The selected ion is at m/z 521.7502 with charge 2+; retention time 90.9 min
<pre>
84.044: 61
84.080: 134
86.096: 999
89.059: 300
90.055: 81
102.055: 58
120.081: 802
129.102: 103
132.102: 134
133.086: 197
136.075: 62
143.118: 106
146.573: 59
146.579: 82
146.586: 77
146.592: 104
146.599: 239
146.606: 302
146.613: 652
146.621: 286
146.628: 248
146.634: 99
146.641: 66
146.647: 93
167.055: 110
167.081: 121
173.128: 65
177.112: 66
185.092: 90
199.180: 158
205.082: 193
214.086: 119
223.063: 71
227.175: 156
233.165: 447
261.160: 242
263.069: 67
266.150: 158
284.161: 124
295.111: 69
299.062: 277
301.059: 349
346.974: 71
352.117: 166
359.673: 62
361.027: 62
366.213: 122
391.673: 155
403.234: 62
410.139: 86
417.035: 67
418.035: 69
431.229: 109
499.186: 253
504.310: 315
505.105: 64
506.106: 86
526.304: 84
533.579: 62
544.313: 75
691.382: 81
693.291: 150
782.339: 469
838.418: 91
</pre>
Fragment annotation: y1 +A 90.06 | y2 +D 205.08 | y3 +M[Oxidation] 352.12 | y4 +F 499.19 | y7 +PSV 782.34 | b2 +FL 261.16 | b5 +PSV 544.31 | b6 +F 691.38 | b7 +M[Oxidation] 838.42 | b5-18 526.30 | a2 233.17 | int. PSV-18 266.15 | int. PSV 284.16 | int. FM[Oxidation]D 410.14 | int. PSVF 431.23 | int. PSVFM[Oxidation]D 693.29 | imm L/I 86.10 | imm F 120.08
Proposed peptide: FLPSVFM[Oxidation]DA
Probability: 99%
Elemental formula: C49H71N9O14S
Theoretical neutral mass: 1041.4841 Da
Matched intensity: 42%
Source protein: DnaJ homolog subfamily C member 13 (DNAJC13, O75165)
Protein's organism: Homo sapiens
Observed mass: 1041.486 Da

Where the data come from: Taxonomy: Homo sapiens. Experimental condition: run type: fraction series; strain: SK-N-MC expressing HLA-A*02:01; material: cells; health: Ewing sarcoma; treatment: interferon gamma; dose: 100 IU/mL; time: 24 h; extract: HLA class I peptides (bb7.2 immunoprecipitation); fraction: 4. No enzymatic digestion preceded the measurement of these peptides. Instrument and fragmentation method: Orbitrap Fusion, HCD.